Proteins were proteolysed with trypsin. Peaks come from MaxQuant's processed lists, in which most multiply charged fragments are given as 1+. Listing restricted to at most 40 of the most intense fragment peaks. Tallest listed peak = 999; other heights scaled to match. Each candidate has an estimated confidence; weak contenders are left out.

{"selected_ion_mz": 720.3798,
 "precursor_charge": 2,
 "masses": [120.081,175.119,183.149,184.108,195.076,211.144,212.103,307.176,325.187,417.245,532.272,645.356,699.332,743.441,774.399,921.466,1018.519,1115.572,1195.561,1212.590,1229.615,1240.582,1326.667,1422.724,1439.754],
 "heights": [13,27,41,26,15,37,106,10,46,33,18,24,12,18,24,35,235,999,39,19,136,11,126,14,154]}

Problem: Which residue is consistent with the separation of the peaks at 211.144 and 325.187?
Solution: The observed gap, 114.043, agrees with the residue mass of asparagine (N), 114.043.

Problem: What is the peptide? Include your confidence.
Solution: IPNPPFEIDLER, 99%

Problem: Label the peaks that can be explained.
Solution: F immonium = 120.081 | y1 = 175.119 | a2 = 183.149 | int PN-28 = 184.108 | b2 = 211.144 | int PN = 212.103 | b3-18 = 307.176 | b3 = 325.187 | y3 = 417.245 | y4 = 532.272 | y5 = 645.356 | int PPFEID = 699.332 | y6 = 774.399 | y7 = 921.466 | y8 = 1018.519 | y9 = 1115.572 | y10-17 = 1212.590 | y10 = 1229.615 | y11 = 1326.667 | precursor = 1439.754

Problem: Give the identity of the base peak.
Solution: That's y9 at m/z 1115.572, in other words the last 9 residues (PPFEIDLER), charge 1+.

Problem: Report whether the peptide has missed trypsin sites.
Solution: No missed sites.

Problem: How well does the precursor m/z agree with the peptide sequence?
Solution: Since the calculated m/z is 720.3801, the error works out to -0.4 ppm.

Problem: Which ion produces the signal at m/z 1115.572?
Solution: The m/z 1115.572 peak is y9, meaning the last 9 residues (PPFEIDLER), charge 1+.